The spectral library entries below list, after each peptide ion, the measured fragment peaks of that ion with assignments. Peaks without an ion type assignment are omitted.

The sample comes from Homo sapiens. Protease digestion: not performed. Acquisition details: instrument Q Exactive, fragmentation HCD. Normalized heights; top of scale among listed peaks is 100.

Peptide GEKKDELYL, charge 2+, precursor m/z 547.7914
[84.045, 5.92] immonium E-H2O
[84.081, 13.62] immonium K-NH3
[86.097, 62.54] immonium L/I
[102.055, 10.91] immonium E
[132.102, 48.57] y1
[136.076, 100.00] immonium Y
[159.076, 20.94] a2
[187.071, 21.58] b2
[243.133, 4.79] int(EL)
[277.154, 4.78] y2-H2O
[295.165, 56.08] y2
[400.709, 8.76] b7(2+)
[443.259, 4.51] b4
[454.759, 8.08] y7(2+)
[473.238, 10.99] b8-H2O(2+)
[482.243, 33.22] b8(2+)
[558.283, 5.52] b5
[687.331, 12.02] b6
[780.418, 6.04] y6
[782.402, 9.81] b7-H2O
[800.415, 47.37] b7
[908.508, 9.39] y7
[963.478, 21.97] b8
P(correct): 0.99

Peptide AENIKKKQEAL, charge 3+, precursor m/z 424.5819
[101.072, 16.63] immonium Q
[102.055, 66.07] immonium E
[132.102, 84.02] y1
[173.092, 100.00] a2
[201.087, 51.70] b2
[315.130, 17.37] b3
[422.766, 8.16] y7(2+)
[470.783, 24.71] b8(2+)
[479.309, 8.96] y8(2+)
[526.300, 19.02] b9-H2O(2+)
[526.795, 14.01] b9-NH3(2+)
[527.818, 16.33] y9-NH3(2+)
[535.303, 24.02] b9(2+)
[536.331, 65.02] y9(2+)
[570.824, 29.35] b10(2+)
[591.844, 27.77] y10-H2O(2+)
[600.850, 39.81] y10(2+)
P(correct): 0.99

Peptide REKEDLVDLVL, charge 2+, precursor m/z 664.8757
[132.102, 11.20] y1
[201.123, 11.99] int(DL-CO)
[213.160, 15.21] y2-H2O
[215.103, 3.55] int(VD)
[229.118, 21.58] int(DL)
[231.170, 29.44] y2
[286.151, 3.55] b2
[328.186, 19.57] int(DLV)
[386.204, 5.79] b6(2+)
[426.733, 3.72] b7-H2O(2+)
[435.738, 15.09] b7(2+)
[484.245, 9.18] b8-H2O(2+)
[493.252, 71.73] b8(2+)
[540.788, 14.16] b9-H2O(2+)
[549.794, 100.00] b9(2+)
[590.322, 2.96] b10-H2O(2+)
[599.327, 28.61] b10(2+)
[658.315, 13.82] b5
[771.400, 16.06] b6
[842.470, 6.21] a7
[870.467, 28.64] b7
[967.486, 6.23] b8-H2O
[985.495, 41.38] b8
[1070.579, 3.28] a9
[1098.581, 49.76] b9
[1197.641, 3.86] b10
P(correct): 0.99

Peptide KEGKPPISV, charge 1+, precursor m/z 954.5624
[84.081, 1.17] immonium K-NH3
[308.196, 1.45] int(PPI)
[443.261, 16.35] b4
[512.308, 100.00] y5
[540.313, 5.68] b5
[640.401, 1.70] y6
[697.423, 8.54] y7
[750.448, 10.25] b7
[826.466, 3.91] y8
[837.483, 6.05] b8
[936.551, 3.69] precursor-H2O
P(correct): 0.99

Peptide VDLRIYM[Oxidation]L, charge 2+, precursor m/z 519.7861
[72.081, 45.56] immonium V
[86.097, 100.00] immonium L/I
[132.102, 49.58] y1
[136.076, 11.83] immonium Y
[187.108, 9.07] a2
[215.103, 5.94] b2
[215.139, 7.51] y2-CH4SO
[279.138, 5.72] y2
[454.238, 3.84] b7(2+)
[484.285, 4.39] b4
[487.787, 11.55] precursor-CH4SO(2+)
[597.374, 4.52] b5
[760.438, 12.90] b6
[824.468, 7.48] y6
[907.486, 9.80] b7
[939.496, 7.79] y7
P(correct): 0.99